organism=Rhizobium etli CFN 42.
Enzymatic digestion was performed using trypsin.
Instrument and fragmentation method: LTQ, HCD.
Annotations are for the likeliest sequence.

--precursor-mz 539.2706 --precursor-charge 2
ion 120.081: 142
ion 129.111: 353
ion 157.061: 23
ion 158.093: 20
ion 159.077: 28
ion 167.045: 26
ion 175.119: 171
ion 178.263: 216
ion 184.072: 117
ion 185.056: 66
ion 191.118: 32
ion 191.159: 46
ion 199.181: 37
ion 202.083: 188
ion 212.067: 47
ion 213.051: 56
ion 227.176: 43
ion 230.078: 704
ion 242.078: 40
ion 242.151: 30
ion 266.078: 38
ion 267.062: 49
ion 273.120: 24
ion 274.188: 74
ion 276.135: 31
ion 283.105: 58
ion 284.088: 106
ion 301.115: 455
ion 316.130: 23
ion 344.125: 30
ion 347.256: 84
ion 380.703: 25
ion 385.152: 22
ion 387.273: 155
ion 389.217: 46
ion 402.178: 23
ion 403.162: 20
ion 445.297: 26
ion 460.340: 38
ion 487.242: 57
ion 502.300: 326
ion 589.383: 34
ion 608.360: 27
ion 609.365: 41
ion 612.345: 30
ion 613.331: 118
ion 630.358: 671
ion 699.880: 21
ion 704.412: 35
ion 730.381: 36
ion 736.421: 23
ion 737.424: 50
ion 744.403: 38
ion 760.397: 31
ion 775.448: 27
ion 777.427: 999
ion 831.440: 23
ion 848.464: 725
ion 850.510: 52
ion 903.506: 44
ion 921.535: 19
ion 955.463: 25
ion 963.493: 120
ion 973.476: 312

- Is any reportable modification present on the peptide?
  No, there is none to report.

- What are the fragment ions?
  120.081 F immonium
158.093 y1-NH3+
175.119 y1+
202.083 a2+
212.067 b2-H2O+
213.051 b2-NH3+
230.078 b2+
273.120 a3+
274.188 y2+
276.135 int FQ
283.105 b3-H2O+
284.088 b3-NH3+
301.115 b3+
380.703 y6-NH3++
387.273 y3+
389.217 y6++
502.300 y4+
612.345 y5-H2O+
613.331 y5-NH3+
630.358 y5+
760.397 y6-NH3+
777.427 y6+
831.440 y7-NH3+
848.464 y7+
963.493 y8+

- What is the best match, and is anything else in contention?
  NDAFQDLVR
Probability: 99%
Alternative assignments: none found

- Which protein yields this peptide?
  Elongation factor Ts (tsf, Q2K8Y6), residues 86 to 94.

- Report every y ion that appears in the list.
  y1, y2, y3, y4, y5, y6, y7 and y8.

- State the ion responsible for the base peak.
  You are looking at y6+ at m/z 777.427, which corresponds to the last 6 residues (FQDLVR), charge 1+.

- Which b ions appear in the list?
  b2 and b3.